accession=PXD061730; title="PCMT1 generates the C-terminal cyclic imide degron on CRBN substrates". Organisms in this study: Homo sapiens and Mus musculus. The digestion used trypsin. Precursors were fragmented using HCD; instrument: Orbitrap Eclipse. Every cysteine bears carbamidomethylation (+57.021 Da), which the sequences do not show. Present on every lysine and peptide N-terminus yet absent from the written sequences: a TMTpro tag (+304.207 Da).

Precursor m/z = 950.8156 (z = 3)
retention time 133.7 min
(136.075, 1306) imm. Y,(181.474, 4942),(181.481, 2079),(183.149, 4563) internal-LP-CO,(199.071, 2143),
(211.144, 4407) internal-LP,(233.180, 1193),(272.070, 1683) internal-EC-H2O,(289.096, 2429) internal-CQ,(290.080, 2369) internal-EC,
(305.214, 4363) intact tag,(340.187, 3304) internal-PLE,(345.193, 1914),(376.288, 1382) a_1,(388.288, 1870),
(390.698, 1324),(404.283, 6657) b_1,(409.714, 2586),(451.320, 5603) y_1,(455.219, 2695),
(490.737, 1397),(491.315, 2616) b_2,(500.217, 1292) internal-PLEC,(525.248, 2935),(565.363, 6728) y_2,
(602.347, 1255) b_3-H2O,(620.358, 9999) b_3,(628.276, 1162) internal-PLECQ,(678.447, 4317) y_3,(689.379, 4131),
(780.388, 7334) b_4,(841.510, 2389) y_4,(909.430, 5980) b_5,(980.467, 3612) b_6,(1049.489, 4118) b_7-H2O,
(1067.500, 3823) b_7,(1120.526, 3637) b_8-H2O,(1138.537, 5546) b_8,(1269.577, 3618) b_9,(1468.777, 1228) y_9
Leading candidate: VSECEASAMLPLECQYLNK (near certain, 99%)
Molecular formula: C110[13C]14H202N26[15N]4O39S3
Calculated monoisotopic mass: 2849.4259 Da
Precursor error: -0.3 ppm
Explained intensity: 79%
Bond coverage: 14 of 18
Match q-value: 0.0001
Precursor neutral mass: 2849.425 Da
Order not shown by the fragments: P11-Q15